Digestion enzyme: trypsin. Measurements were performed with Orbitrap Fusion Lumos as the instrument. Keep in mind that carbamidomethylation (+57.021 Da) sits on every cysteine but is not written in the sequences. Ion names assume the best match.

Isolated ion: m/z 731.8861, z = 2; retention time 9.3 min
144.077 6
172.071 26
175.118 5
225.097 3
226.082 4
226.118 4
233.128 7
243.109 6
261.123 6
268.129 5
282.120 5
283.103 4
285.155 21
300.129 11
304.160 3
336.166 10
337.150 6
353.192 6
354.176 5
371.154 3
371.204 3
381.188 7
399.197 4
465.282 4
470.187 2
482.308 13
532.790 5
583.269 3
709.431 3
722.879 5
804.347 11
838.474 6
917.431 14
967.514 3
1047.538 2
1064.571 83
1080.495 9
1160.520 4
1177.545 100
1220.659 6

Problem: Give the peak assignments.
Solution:
y1: 175.118
y4: 482.308
y6: 709.431
y7: 838.474
y8: 967.514
y9: 1064.571
y9^2: 532.790
y11: 1220.659
b2: 243.109
b3: 300.129
b4: 399.197
y4-NH3: 465.282
y9-NH3: 1047.538
b2-H2O: 225.097
b2-NH3: 226.082
b3-H2O: 282.120
b3-NH3: 283.103
b4-H2O: 381.188
a4: 371.204
p-H2O^2: 722.879
int(NG-CO): 144.077
int(NG): 172.071
int(PEEN): 470.187
int(PEENL): 583.269

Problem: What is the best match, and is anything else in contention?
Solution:
1. QNGVPEENLPPIR, probability 99%

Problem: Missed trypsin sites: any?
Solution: Zero.

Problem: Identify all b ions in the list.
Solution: b2, b3 and b4.

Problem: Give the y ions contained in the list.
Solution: y1, y4, y6, y7, y8, y9 and y11.